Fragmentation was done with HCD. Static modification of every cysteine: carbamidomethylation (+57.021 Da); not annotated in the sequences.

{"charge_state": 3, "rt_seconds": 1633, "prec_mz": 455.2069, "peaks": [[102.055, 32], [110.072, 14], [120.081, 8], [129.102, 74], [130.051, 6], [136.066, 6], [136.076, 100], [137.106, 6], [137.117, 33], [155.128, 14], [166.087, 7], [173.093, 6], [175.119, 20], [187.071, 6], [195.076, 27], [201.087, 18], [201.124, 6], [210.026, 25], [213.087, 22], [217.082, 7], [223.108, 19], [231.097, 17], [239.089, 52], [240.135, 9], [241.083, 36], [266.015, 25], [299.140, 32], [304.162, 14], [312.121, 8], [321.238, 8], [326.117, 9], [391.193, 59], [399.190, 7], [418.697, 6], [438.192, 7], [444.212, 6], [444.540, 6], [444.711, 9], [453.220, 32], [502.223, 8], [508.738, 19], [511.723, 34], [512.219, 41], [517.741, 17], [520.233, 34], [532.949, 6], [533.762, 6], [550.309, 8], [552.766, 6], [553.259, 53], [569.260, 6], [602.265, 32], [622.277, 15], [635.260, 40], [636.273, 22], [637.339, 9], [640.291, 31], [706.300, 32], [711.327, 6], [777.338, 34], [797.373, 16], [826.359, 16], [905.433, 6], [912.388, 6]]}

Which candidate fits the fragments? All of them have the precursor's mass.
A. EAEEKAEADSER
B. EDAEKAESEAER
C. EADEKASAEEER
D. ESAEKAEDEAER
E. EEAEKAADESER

EEAEKAADESER (E). Matched b and y ions by option: 9 for A, 2 for B, 3 for C, 3 for D and 11 for E.

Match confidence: 99%
Annotated peaks:
| m/z | ion |
|---|---|
| 102.06 | a1 |
| 173.09 | int(EA-28) |
| 175.12 | y1 |
| 187.07 | int(AD) |
| 201.09 | int(EA) |
| 217.08 | int(ES) |
| 231.10 | a2 |
| 241.08 | b2-18 |
| 304.16 | y2 |
| 312.12 | b3-18 |
| 391.19 | y3 |
| 444.21 | y8-18^2 |
| 444.71 | y8-17^2 |
| 453.22 | y8^2 |
| 502.22 | y4-18 |
| 508.74 | y9-18^2 |
| 517.74 | y9^2 |
| 520.23 | y4 |
| 553.26 | y10^2 |
| 569.26 | b5-18 |
| 635.26 | y5 |
| 640.29 | b6-18 |
| 706.30 | y6 |
| 711.33 | b7-18 |
| 777.34 | y7 |
| 826.36 | b8-18 |
| 905.43 | y8 |